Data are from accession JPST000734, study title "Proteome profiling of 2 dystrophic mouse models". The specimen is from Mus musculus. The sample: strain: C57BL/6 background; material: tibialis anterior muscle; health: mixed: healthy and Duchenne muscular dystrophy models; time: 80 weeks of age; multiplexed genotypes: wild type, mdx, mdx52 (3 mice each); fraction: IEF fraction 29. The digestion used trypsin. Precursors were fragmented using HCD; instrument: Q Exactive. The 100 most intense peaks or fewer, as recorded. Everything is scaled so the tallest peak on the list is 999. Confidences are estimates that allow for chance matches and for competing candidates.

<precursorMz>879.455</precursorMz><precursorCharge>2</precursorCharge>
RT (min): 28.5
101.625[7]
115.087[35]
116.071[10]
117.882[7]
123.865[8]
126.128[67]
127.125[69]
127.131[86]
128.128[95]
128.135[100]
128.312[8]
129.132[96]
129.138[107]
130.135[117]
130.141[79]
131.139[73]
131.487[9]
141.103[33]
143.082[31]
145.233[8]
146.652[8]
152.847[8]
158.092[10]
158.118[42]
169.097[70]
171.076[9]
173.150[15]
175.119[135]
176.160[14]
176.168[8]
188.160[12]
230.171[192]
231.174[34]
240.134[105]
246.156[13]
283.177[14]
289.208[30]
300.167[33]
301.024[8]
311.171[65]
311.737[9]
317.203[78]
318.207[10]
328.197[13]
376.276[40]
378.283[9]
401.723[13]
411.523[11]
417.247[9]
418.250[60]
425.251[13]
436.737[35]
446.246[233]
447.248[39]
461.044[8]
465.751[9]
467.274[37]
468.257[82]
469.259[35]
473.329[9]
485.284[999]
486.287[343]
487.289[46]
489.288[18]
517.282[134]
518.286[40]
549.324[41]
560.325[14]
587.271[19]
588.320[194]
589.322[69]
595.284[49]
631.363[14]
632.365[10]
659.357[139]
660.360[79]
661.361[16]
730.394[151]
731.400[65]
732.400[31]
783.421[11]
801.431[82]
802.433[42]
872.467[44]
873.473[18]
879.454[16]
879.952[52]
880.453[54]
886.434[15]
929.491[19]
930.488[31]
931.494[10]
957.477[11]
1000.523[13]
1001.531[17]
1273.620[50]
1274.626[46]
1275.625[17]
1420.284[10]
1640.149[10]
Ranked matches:
  [TMT6plex]-SEAAAAAAGAASDPAAAR (99%)
Formula: C69[13C]4H121N22[15N]O27
Explained intensity: 88%
Backbone bonds with an ion: 13 of 17
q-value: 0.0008
Protein: N-alpha-acetyltransferase 30 (Naa30, Q8CES0)
Residues: 150-167
Order not shown by the fragments: A11-D13, P14-A16
Peak annotations: 175.119: y1, 246.156: y2, 485.284: y5, 886.434: y10, 957.477: y11, 317.203: b1, 446.246: b2, 517.282: b3, 588.320: b4, 659.357: b5, 730.394: b6, 801.431: b7, 872.467: b8, 929.491: b9, 1000.523: b10, 1273.620: b13, 158.092: y1-NH3, 300.167: y3-NH3, 468.257: y5-NH3, 783.421: b7-H2O, 289.208: a1, 418.250: a2, 489.288: a3, 560.325: a4, 631.363: a5, 879.454: parent^2+, 115.087: internal-AA-CO, 141.103: internal-PA-CO, 143.082: internal-AA, 169.097: internal-PA, 240.134: internal-PAA, 311.171: internal-PAAA, 230.171: tag ion, 126.128: reporter ion, 127.125: reporter ion, 127.131: reporter ion, 128.128: reporter ion, 128.135: reporter ion, 129.132: reporter ion, 129.138: reporter ion, 130.135: reporter ion, 130.141: reporter ion, 131.139: reporter ion, 231.174: tag ion isotope, 318.207: b1 isotope, 447.248: b2 isotope, 469.259: y5-NH3 isotope, 486.287: y5 isotope, 487.289: y5 2nd isotope, 518.286: b3 isotope, 589.322: b4 isotope, 632.365: a5 isotope, 660.360: b5 isotope, 661.361: b5 2nd isotope, 731.400: b6 isotope, 732.400: b6 2nd isotope, 802.433: b7 isotope, 873.473: b8 isotope, 1274.626: b13 isotope, 1275.625: b13 2nd isotope